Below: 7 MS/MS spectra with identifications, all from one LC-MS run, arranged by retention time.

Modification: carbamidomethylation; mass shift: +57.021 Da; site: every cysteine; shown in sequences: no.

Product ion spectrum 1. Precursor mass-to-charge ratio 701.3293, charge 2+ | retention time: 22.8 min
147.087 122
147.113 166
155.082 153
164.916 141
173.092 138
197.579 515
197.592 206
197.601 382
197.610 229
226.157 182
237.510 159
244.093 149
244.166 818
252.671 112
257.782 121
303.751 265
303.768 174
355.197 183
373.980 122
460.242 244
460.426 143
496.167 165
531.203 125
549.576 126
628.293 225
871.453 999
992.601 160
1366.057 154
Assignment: ATDNEPSQVSEPK
Confidence: 0.90
Other candidates: none
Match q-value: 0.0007
Peak identities: 147.113: y(1) | 244.166: y(2) | 460.242: y(4) | 871.453: y(8) | 173.092: b(2) | 531.203: b(5) | 226.157: y(2)-H2O | 355.197: y(3)-H2O | 155.082: b(2)-H2O | 244.093: int. NE | 628.293: int. PSQVSE

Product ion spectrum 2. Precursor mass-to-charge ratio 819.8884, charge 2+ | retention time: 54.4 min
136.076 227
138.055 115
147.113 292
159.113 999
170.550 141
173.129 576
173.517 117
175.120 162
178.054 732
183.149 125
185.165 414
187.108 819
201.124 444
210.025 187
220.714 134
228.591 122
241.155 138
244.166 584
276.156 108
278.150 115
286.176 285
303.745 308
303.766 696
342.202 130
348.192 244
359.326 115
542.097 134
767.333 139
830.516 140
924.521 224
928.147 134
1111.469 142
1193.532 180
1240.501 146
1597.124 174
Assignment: SVVIEEFNGSDWEK
Confidence: 0.90
Other candidates: none
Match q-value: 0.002
Peak identities: 147.113: y(1) | 276.156: y(2) | 1111.469: y(9) | 187.108: b(2) | 286.176: b(3) | 159.113: a(2) | 342.202: int. VIE

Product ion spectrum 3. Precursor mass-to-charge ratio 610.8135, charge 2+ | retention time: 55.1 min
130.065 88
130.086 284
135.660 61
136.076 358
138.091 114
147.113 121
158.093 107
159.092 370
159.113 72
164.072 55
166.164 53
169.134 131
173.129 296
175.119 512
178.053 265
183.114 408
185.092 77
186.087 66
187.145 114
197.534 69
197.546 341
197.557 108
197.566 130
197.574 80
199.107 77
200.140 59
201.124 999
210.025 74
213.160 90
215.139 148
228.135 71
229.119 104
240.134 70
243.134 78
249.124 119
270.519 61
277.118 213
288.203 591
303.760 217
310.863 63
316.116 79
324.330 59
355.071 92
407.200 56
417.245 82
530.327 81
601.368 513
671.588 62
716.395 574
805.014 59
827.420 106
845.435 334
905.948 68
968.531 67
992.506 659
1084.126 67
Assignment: EVFEDALEIR
Confidence: 0.99
Other candidates: none
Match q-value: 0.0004
Peak identities: 175.119: y(1) | 288.203: y(2) | 417.245: y(3) | 530.327: y(4) | 601.368: y(5) | 716.395: y(6) | 845.435: y(7) | 992.506: y(8) | 229.119: b(2) | 158.093: y(1)-NH3 | 827.420: y(7)-H2O | 201.124: a(2) | 215.139: int. LE-CO | 243.134: int. LE | 249.124: int. FE-CO | 277.118: int. FE | 316.116: int. EDA

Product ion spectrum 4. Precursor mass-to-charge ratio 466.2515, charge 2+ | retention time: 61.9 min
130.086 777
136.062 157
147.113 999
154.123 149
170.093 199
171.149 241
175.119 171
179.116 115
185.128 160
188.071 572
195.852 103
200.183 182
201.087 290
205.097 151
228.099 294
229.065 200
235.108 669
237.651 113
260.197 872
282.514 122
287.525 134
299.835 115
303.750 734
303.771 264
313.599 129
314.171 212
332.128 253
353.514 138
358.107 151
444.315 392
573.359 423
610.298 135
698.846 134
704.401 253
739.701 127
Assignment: (ac)-ANMEALLK
Confidence: 0.99
Other candidates: none
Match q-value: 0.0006
Peak identities: 147.113: y(1) | 260.197: y(2) | 444.315: y(4) | 573.359: y(5) | 704.401: y(6) | 228.099: b(2) | 130.086: y(1)-NH3 | 314.171: int. EAL | 332.128: int. MEA

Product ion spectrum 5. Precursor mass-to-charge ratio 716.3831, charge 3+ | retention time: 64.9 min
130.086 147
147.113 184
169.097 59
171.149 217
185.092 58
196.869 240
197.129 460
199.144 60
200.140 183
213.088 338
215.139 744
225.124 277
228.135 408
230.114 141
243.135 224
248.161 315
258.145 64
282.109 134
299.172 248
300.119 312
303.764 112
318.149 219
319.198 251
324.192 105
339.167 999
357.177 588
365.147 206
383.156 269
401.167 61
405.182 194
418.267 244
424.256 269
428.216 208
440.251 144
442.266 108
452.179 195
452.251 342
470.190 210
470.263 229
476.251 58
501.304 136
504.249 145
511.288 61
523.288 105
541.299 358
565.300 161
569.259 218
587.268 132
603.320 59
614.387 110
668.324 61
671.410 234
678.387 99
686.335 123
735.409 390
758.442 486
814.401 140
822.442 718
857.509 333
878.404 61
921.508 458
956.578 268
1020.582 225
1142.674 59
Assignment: EINLAPDSTSVVVSGLM(ox)VATK
Confidence: 0.99
Other candidates: none
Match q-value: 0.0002
Peak identities: 147.113: y(1) | 248.161: y(2) | 319.198: y(3) | 418.267: y(4) | 565.300: y(5) | 678.387: y(6) | 735.409: y(7) | 822.442: y(8) | 921.508: y(9) | 1020.582: y(10) | 243.135: b(2) | 357.177: b(3) | 470.263: b(4) | 541.299: b(5) | 130.086: y(1)-NH3 | 501.304: y(5)-CH4SO | 614.387: y(6)-CH4SO | 671.410: y(7)-CH4SO | 758.442: y(8)-CH4SO | 857.509: y(9)-CH4SO | 956.578: y(10)-CH4SO | 1142.674: y(12)-CH4SO | 225.124: b(2)-H2O | 339.167: b(3)-H2O | 452.251: b(4)-H2O | 523.288: b(5)-H2O | 215.139: a(2) | 442.266: a(4) | 169.097: int. AP | 171.149: int. VV-CO | 185.092: int. PD-CO | 199.144: int. VV | 200.140: int. IN-CO | 213.088: int. PD | 228.135: int. IN | 258.145: int. SGL | 282.109: int. PDS-H2O | 299.172: int. NLA | 300.119: int. PDS | 318.149: int. GLM(ox) | 401.167: int. PDST | 405.182: int. SGLM(ox) | 587.268: int. PDSTSV

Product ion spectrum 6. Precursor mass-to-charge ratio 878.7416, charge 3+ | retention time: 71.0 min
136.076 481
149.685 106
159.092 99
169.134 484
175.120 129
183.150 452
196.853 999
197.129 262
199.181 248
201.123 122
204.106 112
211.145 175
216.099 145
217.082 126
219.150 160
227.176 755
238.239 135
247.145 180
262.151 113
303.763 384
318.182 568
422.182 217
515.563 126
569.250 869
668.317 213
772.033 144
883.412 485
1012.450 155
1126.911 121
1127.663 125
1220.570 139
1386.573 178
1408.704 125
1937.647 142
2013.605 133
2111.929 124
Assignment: FVAISDLYEPIDDGSESQVFCSR
Confidence: 0.90
Other candidates: none
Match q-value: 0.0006
Peak identities: 175.120: y(1) | 262.151: y(2) | 422.182: y(3) | 569.250: y(4) | 668.317: y(5) | 883.412: y(7) | 1012.450: y(8) | 1386.573: y(12) | 247.145: b(2) | 318.182: b(3) | 219.150: a(2) | 136.076: immonium Y

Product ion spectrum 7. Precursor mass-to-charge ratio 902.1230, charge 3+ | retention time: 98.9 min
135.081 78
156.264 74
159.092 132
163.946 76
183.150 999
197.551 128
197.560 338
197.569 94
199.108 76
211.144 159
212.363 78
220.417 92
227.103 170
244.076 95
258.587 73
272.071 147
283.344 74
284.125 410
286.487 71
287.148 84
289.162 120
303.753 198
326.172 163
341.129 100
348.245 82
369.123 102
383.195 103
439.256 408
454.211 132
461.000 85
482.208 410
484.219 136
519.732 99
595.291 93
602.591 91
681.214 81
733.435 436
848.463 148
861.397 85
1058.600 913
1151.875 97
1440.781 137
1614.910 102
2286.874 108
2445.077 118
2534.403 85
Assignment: (pyro)-QCPIIDPAWEAPEGVPIDAIIFGGR
Confidence: 0.90
Other candidates: none
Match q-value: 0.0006
Peak identities: 289.162: y(3) | 733.435: y(7) | 848.463: y(8) | 1058.600: y(10) | 1440.781: y(14) | 272.071: b(2) | 369.123: b(3) | 482.208: b(4) | 595.291: b(5) | 244.076: a(2) | 341.129: a(3) | 454.211: a(4) | 284.125: int. DPA | 326.172: int. IDP | 383.195: int. PEGV | 439.256: int. PIID | 484.219: int. PAWE | 159.092: immonium W

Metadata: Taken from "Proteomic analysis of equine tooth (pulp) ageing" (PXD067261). The sample was taken from Equus caballus. Recorded for this sample: material: dental pulp of cheek tooth; extract: guanidine hydrochloride extract. Peptides were produced with trypsin as the protease. The measurements were made on Q Exactive HF.